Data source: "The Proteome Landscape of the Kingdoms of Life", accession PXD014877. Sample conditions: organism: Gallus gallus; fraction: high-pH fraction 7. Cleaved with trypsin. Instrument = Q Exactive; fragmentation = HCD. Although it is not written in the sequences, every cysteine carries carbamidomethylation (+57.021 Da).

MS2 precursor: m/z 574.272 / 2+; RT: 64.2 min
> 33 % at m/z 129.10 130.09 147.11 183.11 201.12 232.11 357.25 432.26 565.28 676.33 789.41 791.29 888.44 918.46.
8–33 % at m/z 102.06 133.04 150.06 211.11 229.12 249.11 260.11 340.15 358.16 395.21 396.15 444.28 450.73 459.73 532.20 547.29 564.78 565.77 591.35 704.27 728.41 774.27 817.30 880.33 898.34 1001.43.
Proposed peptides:
#1 CVCHFSPLK [0.70]
#2 CVCHFSPIK [0.30]
Fragment assignments for the first candidate:
232.11  a2
888.44  y7
147.11  y1
791.29  b6
130.09  y1-NH3
357.25  y3
129.10  y1-H2O
444.28  y4
728.41  y6
591.35  y5
260.11  b2
133.04  a1
396.15  b6 2+
704.27  b5
1001.43  b8
532.20  int(CHFS)